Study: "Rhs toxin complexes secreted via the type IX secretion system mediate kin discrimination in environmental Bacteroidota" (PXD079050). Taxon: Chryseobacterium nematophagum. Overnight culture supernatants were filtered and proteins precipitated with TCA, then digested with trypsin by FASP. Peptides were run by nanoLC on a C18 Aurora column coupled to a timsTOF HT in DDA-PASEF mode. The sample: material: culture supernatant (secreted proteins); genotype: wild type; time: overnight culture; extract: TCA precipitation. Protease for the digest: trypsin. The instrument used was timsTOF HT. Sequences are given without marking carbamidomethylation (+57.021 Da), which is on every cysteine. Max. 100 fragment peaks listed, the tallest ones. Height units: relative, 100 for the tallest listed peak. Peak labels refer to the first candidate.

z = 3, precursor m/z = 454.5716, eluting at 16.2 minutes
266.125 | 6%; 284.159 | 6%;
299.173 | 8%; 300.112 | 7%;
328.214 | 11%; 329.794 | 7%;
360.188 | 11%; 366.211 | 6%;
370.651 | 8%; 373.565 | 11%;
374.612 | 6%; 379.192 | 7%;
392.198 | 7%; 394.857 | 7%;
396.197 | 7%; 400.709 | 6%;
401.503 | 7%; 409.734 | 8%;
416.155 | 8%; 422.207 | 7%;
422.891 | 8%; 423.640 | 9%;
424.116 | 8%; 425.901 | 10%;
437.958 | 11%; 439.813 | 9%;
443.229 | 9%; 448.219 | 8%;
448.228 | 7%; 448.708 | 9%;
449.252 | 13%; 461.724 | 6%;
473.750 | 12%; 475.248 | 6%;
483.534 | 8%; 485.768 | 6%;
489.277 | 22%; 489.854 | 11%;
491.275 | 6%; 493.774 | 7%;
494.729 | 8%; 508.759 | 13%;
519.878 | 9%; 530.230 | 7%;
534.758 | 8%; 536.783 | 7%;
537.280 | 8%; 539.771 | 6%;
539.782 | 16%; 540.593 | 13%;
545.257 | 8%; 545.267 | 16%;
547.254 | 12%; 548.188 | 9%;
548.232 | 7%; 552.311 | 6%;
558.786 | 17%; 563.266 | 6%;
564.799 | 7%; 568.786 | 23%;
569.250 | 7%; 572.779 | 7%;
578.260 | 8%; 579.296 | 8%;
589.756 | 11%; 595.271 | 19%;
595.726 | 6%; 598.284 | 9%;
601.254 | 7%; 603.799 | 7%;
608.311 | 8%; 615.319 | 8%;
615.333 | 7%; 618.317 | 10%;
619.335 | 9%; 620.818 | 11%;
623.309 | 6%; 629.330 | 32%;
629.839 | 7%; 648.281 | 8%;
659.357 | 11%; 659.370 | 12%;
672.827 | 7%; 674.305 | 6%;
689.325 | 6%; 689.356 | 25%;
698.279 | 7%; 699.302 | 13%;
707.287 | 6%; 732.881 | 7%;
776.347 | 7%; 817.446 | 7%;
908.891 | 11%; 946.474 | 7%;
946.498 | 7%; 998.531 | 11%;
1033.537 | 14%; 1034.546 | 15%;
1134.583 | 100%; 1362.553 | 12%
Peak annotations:
mz,ion
400.709,y7-NH3^2
473.750,y8^2
489.277,y4
508.759,y9-NH3^2
545.257,b5
558.786,y10-H2O^2
608.311,b11^2
615.333,y11-H2O^2
618.317,y5
689.356,y6
817.446,y7
946.498,y8
1033.537,y9
1034.546,y9 M+1
1134.583,y10
Likeliest peptide: NLTSEKAQ[Deamidated]EGRK, secure, 99%
Monoisotopic mass: 1360.6947 Da
Mass error: -1.2 ppm
Explained intensity: 26%
Cleavages seen: 8 of 11
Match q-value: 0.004
Measured neutral mass: 1360.693 Da